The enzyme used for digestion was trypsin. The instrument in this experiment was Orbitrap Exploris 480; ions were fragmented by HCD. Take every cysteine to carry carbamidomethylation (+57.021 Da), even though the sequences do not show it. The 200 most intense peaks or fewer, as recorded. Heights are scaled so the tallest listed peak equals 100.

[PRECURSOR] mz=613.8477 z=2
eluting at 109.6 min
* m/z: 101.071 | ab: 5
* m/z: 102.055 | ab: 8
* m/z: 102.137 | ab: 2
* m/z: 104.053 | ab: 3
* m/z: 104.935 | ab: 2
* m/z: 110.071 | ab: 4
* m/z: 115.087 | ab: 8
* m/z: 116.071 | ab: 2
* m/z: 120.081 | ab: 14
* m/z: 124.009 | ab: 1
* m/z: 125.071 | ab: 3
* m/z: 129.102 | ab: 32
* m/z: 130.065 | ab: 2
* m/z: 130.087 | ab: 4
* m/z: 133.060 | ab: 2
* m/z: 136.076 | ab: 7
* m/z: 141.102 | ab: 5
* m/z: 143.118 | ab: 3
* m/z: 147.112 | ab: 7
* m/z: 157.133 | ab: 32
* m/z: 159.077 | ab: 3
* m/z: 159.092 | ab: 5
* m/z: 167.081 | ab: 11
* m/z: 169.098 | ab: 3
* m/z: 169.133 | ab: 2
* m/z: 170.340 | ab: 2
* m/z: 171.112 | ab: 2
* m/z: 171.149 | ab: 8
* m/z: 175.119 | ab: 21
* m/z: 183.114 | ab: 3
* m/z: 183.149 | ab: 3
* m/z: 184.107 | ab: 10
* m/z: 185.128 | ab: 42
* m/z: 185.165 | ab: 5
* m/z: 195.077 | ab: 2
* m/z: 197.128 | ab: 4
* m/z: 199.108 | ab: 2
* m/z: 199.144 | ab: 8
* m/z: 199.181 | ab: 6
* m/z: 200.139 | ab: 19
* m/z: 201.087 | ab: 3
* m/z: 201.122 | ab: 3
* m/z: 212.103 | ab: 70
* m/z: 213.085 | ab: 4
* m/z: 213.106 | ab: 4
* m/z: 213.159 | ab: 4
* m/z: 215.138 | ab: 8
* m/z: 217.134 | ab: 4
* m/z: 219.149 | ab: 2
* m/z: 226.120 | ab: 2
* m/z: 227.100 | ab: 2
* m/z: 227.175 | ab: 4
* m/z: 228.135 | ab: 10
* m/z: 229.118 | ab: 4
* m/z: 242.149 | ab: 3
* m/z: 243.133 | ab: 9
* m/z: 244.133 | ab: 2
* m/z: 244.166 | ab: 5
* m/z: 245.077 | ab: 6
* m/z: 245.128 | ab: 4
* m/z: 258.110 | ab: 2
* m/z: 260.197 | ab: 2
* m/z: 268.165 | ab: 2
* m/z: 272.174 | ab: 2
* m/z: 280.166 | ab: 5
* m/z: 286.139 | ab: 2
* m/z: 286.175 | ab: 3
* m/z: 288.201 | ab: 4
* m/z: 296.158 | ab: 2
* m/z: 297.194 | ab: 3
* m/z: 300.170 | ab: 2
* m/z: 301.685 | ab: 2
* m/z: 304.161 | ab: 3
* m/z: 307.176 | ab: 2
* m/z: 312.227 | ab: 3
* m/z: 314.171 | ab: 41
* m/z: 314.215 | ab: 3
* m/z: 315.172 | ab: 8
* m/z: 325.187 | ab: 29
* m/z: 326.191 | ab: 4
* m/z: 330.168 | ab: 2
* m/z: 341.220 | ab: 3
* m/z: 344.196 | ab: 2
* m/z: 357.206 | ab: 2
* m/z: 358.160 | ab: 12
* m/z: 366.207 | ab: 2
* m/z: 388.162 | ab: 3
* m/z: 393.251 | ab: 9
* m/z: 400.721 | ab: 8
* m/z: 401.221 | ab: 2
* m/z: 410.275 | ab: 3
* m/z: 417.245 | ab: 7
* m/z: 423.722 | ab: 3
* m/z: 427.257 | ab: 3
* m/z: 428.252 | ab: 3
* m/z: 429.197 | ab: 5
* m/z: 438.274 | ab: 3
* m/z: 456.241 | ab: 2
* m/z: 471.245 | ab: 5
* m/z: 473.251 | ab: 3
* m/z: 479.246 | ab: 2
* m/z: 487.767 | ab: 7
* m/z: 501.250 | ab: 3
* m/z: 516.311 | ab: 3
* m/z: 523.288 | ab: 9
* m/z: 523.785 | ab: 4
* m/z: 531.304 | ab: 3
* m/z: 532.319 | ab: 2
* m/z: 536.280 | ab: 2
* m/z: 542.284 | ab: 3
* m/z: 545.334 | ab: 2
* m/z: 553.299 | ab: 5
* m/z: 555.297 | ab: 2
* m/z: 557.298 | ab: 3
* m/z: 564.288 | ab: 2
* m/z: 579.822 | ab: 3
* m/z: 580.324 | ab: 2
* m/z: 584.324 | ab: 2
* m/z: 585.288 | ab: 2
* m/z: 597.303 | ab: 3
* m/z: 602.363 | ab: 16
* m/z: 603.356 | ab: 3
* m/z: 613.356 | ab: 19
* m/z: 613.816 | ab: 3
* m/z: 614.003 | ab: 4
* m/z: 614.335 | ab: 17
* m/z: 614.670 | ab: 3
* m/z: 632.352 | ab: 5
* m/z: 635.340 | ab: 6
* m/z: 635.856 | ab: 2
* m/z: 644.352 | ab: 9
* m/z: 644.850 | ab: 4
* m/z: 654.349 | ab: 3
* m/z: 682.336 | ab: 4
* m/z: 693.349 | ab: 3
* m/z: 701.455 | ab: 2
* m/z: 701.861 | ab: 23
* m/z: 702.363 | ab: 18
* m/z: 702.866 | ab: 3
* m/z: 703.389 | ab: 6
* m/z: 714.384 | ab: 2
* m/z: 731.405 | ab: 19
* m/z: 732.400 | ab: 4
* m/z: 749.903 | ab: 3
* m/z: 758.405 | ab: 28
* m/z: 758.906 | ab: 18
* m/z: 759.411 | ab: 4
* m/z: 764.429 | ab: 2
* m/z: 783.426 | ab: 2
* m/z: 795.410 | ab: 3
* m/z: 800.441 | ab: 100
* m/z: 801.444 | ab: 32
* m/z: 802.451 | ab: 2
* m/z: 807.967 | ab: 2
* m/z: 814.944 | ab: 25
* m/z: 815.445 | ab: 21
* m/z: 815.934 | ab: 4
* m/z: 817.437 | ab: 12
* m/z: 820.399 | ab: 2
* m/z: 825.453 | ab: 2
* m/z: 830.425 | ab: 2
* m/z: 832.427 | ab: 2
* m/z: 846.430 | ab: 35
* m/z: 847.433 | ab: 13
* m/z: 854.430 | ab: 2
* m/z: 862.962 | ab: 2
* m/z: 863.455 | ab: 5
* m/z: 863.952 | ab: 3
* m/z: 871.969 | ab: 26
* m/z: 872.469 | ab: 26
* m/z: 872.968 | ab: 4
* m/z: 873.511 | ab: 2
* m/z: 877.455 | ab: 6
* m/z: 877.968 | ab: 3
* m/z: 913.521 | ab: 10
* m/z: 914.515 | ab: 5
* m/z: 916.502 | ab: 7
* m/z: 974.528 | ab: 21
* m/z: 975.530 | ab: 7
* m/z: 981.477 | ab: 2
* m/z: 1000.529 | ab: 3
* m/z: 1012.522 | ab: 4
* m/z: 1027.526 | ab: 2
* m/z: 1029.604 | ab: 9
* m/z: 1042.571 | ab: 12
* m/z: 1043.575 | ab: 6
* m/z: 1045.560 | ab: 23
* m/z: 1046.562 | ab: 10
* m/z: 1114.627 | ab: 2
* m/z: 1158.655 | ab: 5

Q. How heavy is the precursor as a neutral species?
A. 1225.681 Da = 2 × (m/z − 1.00728).

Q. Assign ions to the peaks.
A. [(800.441, "y7"), (185.128, "b2"), (314.171, "b3"), (801.444, "y7+i"), (157.133, "a2"), (175.119, "y1"), (1042.571, "y9"), (913.521, "y8"), (315.172, "b3+i"), (102.055, "immonium E"), (400.721, "y7²⁺"), (1043.575, "y9+i"), (703.389, "y6"), (159.092, "immonium W"), (632.352, "y5"), (288.201, "y2"), (531.304, "y4"), (427.257, "b4"), (286.175, "a3"), (802.451, "y7+2i"), (401.221, "y7²⁺+i"), (296.158, "b3-H2O")]

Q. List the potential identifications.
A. ALELPATGWLR
Estimated confidence: 0.99

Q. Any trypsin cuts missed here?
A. None were missed.